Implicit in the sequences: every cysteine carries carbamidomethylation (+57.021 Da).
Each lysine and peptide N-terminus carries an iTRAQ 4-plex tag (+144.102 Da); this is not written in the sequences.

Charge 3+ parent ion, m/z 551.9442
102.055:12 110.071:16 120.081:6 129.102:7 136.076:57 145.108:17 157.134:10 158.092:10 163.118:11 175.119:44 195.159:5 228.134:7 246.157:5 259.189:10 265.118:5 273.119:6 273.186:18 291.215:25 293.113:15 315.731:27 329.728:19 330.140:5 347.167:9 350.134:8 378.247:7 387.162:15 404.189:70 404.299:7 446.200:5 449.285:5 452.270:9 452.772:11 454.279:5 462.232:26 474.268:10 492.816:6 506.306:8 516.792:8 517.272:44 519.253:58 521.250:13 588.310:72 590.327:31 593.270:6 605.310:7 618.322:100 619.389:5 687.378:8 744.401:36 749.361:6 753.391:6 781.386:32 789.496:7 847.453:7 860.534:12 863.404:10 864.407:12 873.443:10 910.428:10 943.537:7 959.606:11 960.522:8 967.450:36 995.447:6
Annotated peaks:
- 175.12: y1
- 347.17: y3
- 404.19: y4
- 517.27: y5
- 588.31: y6
- 687.38: y7
- 744.40: y8
- 873.44: y9
- 246.16: b1
- 462.23: b3
- 519.25: b4
- 618.32: b5
- 781.39: b6
- 910.43: b7
- 967.45: b8
- 158.09: y1-NH3
- 273.12: y2-NH3
- 330.14: y3-NH3
- 387.16: y4-NH3
- 590.33: a5
- 753.39: a6
- 228.13: internal-GVA
- 265.12: internal-YE-CO
- 293.11: internal-YE
- 350.13: internal-YEG
- 102.06: E immonium
- 136.08: Y immonium
- 145.11: whole tag
Best hit: TTDGVYEGVAIGGDR (prob. 0.99)
Molecular formula: C67[13C]3H112N19[15N]O26
Calculated monoisotopic mass: 1652.8128 Da
Error: -1.2 ppm
Share of listed intensity explained: 68%
Bonds covered: 12 of 14
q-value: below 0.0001
Organism: Mus musculus
Measured neutral mass: 1652.811 Da

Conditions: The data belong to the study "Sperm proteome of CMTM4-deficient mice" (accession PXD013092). Sample organism: Mus musculus. Sample conditions: material: sperm; itraq mix: Cmtm4 knockout and wild type. Peptides were generated by digestion with trypsin. Recorded on Q Exactive.